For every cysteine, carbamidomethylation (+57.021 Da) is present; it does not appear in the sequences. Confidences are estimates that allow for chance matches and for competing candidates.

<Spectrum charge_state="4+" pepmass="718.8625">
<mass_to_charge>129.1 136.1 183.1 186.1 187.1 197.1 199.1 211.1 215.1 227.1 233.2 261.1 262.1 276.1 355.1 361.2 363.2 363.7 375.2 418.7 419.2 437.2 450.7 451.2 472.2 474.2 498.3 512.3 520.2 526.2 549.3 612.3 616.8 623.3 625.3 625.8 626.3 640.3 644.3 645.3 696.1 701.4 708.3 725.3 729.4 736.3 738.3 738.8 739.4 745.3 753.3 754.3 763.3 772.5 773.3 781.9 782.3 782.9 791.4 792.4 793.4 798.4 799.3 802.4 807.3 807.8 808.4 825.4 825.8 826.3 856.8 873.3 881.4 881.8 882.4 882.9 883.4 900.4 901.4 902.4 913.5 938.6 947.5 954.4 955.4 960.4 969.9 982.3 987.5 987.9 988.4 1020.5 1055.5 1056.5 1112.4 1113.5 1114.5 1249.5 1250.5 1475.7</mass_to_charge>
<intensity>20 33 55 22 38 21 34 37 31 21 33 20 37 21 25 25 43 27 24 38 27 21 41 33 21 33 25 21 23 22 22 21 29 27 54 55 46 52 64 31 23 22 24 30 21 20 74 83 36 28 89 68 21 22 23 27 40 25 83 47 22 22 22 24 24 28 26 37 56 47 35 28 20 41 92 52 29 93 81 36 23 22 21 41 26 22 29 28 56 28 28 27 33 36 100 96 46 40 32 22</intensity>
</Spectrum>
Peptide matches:
1. GAFIHNIM[+15.9949]PLISSPEHGTYFGLNGQR, probability 99%
PTMs: oxidation on M8; Chemical formula: C129H194N36O37S; Precursor mass error: +2.9 ppm; Cleavages seen: 18 of 25; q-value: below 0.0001; Protein match: FeMo cofactor biosynthesis protein NifB (Tery_4133, Q10X83); Position in protein: 257-282; Observed mass: 2871.421 Da
Explained peaks: 129.1 -> b2; 136.1 -> imm(Y); 276.1 -> b3; 361.2 -> a4; 450.7 -> b8++; 474.2 -> y4; 526.2 -> b5; 612.3 -> b11++ or a6; 623.3 -> b6-NH3; 640.3 -> b6; 644.3 -> y6; 645.3 -> y6 M+1; 729.4 -> y13-H2O++; 736.3 -> b7-NH3; 738.3 -> y13++; 745.3 -> y20+++; 753.3 -> b7; 782.3 -> y14++; 791.4 -> y7; 792.4 -> y7 M+1; 825.8 -> y15++; 881.4 -> b16++; 881.8 -> y16++; 900.4 -> b8; 938.6 -> y17++; 954.4 -> y8; 955.4 -> y8 M+1; 960.4 -> b18++; 987.5 -> y18++; 1055.5 -> y9; 1112.4 -> y10; 1249.5 -> y11; 1250.5 -> y11 M+1; 1475.7 -> y13

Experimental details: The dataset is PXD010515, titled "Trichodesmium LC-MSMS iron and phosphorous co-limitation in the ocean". Species: Trichodesmium erythraeum IMS101. Proteins were proteolysed with trypsin. Mass spectrometer: Orbitrap Fusion. Low-resolution MS/MS; allow 0.5 m/z on fragment masses.